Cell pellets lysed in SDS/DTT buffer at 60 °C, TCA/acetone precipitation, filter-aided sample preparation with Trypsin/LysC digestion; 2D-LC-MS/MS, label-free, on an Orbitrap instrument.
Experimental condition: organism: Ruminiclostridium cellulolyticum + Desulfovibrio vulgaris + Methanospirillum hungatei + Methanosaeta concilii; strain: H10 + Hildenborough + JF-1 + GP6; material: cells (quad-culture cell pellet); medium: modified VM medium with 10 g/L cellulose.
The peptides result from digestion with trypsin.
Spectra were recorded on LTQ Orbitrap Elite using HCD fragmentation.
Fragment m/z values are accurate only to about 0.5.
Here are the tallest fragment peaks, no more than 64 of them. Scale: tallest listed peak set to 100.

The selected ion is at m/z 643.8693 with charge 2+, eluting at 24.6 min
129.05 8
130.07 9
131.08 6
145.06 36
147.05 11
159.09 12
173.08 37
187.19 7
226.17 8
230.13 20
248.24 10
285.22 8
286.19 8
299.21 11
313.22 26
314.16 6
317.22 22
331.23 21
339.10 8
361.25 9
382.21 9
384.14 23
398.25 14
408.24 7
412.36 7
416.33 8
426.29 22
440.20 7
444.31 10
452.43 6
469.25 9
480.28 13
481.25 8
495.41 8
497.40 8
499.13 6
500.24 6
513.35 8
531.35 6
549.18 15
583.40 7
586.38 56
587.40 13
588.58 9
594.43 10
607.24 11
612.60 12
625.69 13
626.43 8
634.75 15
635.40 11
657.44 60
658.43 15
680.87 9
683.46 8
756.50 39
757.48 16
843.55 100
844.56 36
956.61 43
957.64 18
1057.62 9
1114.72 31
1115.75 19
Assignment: TAGTLSVAPQITK
P(correct): 0.99
Modifications: none
Bonds covered: 10 of 12
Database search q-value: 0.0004
Protein: Pyrrolo-quinoline quinone (Ccel_2463, B8I627)
Peak assignments:
y1	147.05
y2	248.24
y3	361.25
y5	586.38
y6	657.44
y7	756.50
y8	843.55
y9	956.61
y10	1057.62
y11	1114.72
b2	173.08
b3	230.13
b4	331.23
b5	444.31
b6	531.35
y1-H2O	129.05
y1-NH3	130.07
b4-H2O	313.22
b5-H2O	426.29
b6-H2O	513.35
b8-H2O	683.46
a2	145.06
a5	416.33
prec-H2O²⁺	634.75
y5 isotope	587.40
y6 isotope	658.43
y7 isotope	757.48
y8 isotope	844.56
y9 isotope	957.64
y11 isotope	1115.75